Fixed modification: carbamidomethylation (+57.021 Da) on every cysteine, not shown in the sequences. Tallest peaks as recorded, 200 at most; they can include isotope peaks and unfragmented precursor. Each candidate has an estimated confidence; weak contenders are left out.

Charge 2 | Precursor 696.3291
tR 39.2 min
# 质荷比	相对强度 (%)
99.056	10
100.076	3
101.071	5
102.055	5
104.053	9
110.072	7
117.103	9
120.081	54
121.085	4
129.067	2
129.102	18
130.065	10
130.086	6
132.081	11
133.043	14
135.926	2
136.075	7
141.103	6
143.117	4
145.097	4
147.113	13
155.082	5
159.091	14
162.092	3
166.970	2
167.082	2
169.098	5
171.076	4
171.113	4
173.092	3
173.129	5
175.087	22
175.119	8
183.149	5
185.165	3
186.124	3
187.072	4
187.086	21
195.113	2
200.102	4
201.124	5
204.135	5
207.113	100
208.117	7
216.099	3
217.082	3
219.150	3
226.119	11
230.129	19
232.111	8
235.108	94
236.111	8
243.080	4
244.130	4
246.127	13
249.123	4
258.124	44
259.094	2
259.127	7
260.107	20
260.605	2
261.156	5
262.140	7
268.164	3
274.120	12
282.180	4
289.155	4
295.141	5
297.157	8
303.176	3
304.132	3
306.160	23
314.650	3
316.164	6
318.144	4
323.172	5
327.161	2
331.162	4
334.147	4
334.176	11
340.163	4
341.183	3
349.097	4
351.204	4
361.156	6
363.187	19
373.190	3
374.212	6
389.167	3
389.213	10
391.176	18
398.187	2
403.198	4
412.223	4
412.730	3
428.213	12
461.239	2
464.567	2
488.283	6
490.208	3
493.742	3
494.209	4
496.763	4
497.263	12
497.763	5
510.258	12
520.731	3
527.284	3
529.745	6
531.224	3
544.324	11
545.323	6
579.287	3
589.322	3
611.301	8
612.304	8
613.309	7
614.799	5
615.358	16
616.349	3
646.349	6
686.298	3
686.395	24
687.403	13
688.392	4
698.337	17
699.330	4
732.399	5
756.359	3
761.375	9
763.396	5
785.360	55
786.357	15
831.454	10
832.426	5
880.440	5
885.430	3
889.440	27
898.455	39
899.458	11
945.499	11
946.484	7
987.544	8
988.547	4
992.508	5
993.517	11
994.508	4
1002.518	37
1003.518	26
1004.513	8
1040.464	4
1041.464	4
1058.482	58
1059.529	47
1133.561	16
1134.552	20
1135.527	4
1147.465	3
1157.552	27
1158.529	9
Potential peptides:
1) SFVCLSSTFTDK (confidence 0.99)
Elemental formula: C61H94N14O21S | Calculated monoisotopic mass: 1390.6439 Da | Bond coverage: 10 of 11 | Source protein: Butyryl-CoA:acetate CoA-transferase (ANACAC_01149, B0MC58) | Taxon: Anaerostipes caccae | Measured neutral mass: 1390.644 Da | Order not fixed by the main ion series: S1-F2
Assignments: 120.081 imm F, 121.085 imm F iso1, 129.102 y1-H2O, 130.086 y1-NH3, 133.043 imm C(cam), 147.113 y1, 173.129 internal-LS-CO, 201.124 internal-LS, 207.113 a2, 208.117 a2 iso1, 217.082 internal-TD, 232.111 internal-VC-CO, 235.108 b2, 236.111 b2 iso1, 244.130 y2-H2O, 246.127 internal-CL-CO, 249.123 internal-TF, 260.107 internal-VC, 262.140 y2, 274.120 internal-CL, 316.164 b3-H2O, 334.176 b3, 361.156 internal-CLS, 363.187 y3, 373.190 internal-VCL, 494.209 b4, 510.258 y4, 529.745 y9++, 611.301 y5, 698.337 y6, 785.360 y7, 786.357 y7 iso1, 880.440 y8-H2O, 898.455 y8, 899.458 y8 iso1, 1040.464 y9-H2O, 1041.464 y9-H2O iso1, 1058.482 y9, 1157.552 y10
Further peaks fit a co-eluting peptide: AWMGCVAAGIAQR (2+), giving 175.119 y1, 258.124 b2, 303.176 y2, 374.212 y3, 389.167 b3, 544.324 y5, 615.358 y6, 686.395 y7, 945.499 y9, 1002.518 y10, 1133.561 y11

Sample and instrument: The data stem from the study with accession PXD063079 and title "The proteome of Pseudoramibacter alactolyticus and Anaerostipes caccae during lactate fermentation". The study covers Anaerostipes caccae and Pseudoramibacter alactolyticus. Sample details: material: cells; time: mid-exponential phase. Digestion was done with trypsin. The mass spectrometer used was Q Exactive, with HCD as the fragmentation method.